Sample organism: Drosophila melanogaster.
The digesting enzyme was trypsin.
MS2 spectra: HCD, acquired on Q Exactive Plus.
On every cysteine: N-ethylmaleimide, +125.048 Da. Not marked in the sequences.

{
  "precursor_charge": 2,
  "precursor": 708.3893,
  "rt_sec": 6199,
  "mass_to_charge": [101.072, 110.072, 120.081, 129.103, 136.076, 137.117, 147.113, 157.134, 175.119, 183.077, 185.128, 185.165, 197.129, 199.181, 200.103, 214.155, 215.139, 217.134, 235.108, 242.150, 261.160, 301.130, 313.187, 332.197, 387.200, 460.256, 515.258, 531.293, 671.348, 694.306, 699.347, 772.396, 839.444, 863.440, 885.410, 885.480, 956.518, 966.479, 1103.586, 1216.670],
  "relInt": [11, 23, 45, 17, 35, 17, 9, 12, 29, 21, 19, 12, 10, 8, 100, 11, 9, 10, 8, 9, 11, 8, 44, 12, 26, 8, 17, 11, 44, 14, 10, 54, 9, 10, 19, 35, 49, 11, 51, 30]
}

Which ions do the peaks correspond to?
immonium Q	101.07
immonium F	120.08
int(AL-CO)	157.13
y1	175.12
b2-NH3	183.08
int(AL)	185.13
int(LT-H2O)	197.13
b2	200.10
int(QL-CO)	214.16
int(LT)	215.14
int(QL)	242.15
int(LF)	261.16
b3	313.19
int(LFA)	332.20
y3	387.20
b4	460.26
y4	515.26
b5	531.29
y6	671.35
y7	772.40
y8	885.48
y9	956.52
y10	1103.59
y11	1216.67

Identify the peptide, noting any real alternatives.
AQLFALTGVQPDR
How sure: near certain
Lower-ranked matches: none in contention

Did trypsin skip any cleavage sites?
No missed cleavages.

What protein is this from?
Ubiquitin carboxyl-terminal hydrolase (Usp14, Q9VKZ8), residues 31 to 43.

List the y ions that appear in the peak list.
y1, y3, y4, y6, y7, y8, y9, y10 and y11.

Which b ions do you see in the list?
b2, b3, b4 and b5.